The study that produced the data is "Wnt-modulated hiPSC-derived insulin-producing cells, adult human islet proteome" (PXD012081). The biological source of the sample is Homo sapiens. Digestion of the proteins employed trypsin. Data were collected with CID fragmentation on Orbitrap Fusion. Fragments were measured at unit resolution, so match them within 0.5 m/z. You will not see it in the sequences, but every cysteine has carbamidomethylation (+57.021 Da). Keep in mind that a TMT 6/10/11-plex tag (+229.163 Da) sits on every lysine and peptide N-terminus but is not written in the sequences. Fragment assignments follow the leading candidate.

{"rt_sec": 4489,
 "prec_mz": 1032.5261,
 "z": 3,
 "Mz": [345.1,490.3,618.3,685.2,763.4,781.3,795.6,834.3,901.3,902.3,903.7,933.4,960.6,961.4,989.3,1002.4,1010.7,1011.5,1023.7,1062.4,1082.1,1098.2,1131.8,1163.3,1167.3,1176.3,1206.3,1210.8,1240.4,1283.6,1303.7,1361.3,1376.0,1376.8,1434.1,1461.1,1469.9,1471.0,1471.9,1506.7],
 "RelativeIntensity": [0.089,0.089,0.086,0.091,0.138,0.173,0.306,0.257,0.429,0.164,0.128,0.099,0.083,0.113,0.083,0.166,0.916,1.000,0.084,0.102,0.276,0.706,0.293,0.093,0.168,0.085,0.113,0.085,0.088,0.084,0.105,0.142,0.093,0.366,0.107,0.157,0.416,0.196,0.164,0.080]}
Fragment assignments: y2 490.3, y5 763.4, y6 834.3, y7 933.4, y11(2+) 795.6, y13(2+) 903.7, y14(2+) 960.6, y15(2+) 989.3, y16(2+) 1062.4, y17(2+) 1098.2, y19(2+) 1206.3, y23(2+) 1376.0, b1 345.1, b5 685.2, b7 901.3, b10 1176.3, b13 1506.7, b15(2+) 961.4, b17(2+) 1082.1, b18(2+) 1131.8, b19(2+) 1167.3, b20(2+) 1210.8, b22(2+) 1303.7, b7 13C 902.3
Peptide call: DGPGETDAFGNSEGKELVASGENK
Conf.: 99%
Modifications: only the fixed ones; Calculated monoisotopic mass: 3094.5663 Da; Error: -3.2 ppm; Share of listed intensity explained: 50%; Cleavages seen: 14 of 23; Protein: Glutaminase kidney isoform, mitochondrial (GLS, O94925); Residues: 107-130; Protein's organism: Homo sapiens; Observed mass: 3094.556 Da; Order not shown by the fragments: G2-E5, T6-D7, S12-E13, G14-K15, E16-L17, G21-E22, N23-K24